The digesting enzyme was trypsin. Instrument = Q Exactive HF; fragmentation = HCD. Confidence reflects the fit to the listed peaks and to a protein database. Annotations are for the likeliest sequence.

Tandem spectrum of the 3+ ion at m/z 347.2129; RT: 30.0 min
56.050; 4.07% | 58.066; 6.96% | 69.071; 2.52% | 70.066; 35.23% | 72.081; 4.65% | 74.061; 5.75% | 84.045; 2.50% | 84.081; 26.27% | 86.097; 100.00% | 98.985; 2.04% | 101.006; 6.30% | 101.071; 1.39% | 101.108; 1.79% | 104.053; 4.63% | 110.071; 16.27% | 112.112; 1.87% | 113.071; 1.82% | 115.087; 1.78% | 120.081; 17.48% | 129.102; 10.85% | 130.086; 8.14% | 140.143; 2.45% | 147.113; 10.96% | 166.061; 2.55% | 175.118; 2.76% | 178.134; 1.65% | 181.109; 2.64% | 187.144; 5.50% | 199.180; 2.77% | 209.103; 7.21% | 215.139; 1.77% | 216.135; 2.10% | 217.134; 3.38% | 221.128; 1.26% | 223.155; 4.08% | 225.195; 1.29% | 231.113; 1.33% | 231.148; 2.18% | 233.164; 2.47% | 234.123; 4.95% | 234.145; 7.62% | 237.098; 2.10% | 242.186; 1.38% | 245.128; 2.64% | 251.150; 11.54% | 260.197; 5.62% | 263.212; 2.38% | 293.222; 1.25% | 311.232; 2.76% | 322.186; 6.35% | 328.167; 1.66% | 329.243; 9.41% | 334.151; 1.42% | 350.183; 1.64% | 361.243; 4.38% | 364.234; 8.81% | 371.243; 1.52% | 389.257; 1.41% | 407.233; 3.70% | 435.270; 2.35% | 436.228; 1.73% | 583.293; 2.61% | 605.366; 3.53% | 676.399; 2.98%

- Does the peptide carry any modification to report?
  Nope.

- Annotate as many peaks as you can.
  imm(L/I) 86.097 | imm(P) 70.066 | imm(K-NH3) 84.081 | imm(F) 120.081 | imm(H) 110.071 | internal LH 251.150 | y1 147.113 | y1-H2O 129.102 | b3 364.234 | y1-NH3 130.086 | internal HA 209.103 | internal LHA 322.186 | y1 2+ 74.061 | y2 260.197 | internal TL-CO 187.144 | y3 361.243 | internal LH-CO 223.155 | y7 2+ 407.233 | y5 605.366 | internal PF-CO 217.134 | y6 676.399 | a2 199.180 | internal HA-CO 181.109 | internal PF 245.128 | b4 435.270 | imm(K) 101.108 | internal TL 215.139 | y2-H2O 242.186

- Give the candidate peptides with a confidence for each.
    LLHAPFTLK (confidence 0.99)

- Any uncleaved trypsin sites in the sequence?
  No missed sites.